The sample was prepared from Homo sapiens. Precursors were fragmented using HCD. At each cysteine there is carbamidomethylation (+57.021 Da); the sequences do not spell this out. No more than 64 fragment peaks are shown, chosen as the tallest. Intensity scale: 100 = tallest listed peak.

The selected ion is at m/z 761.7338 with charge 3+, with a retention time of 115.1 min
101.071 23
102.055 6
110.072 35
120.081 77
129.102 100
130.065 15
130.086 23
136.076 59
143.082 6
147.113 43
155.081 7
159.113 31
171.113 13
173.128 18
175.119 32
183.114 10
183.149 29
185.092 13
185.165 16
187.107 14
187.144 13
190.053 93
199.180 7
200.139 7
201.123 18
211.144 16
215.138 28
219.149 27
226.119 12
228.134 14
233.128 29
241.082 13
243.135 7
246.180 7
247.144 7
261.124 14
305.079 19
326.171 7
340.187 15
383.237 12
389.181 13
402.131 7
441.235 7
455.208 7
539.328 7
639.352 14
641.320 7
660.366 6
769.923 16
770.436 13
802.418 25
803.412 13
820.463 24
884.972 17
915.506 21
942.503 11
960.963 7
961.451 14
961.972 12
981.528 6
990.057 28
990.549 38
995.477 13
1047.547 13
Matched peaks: 147.113 (y_1+), 246.180 (y_2+), 383.237 (y_3+), 639.352 (y_5+), 802.418 (y_6+), 915.506 (y_7+), 769.923 (y_13++), 820.463 (y_14++), 884.972 (y_15++), 990.057 (y_17++), 660.366 (y_17+++), 1047.547 (y_18++), 190.053 (b_1+), 305.079 (b_2+), 402.131 (b_3+), 129.102 (y_1-H2O+), 130.086 (y_1-NH3+), 981.528 (y_17-NH3++), 241.082 (b_2-CH4SO+), 326.171 (internal-DPL), 340.187 (internal-PLE), 441.235 (internal-PLET), 455.208 (internal-DPLE), 101.071 (immonium Q), 102.055 (immonium E), 110.072 (immonium H), 136.076 (immonium Y)
Ranking:
1) [Acetyl]-M[Oxidation]DPLETPIKDGILYQQHVK, probability 0.90
PTMs: acetylation on the N-terminus and oxidation on M1
Precursor mass error: +7.8 ppm
Explained intensity: 51%
Precursor neutral mass: 2282.180 Da
Order taken from the database: P7-I12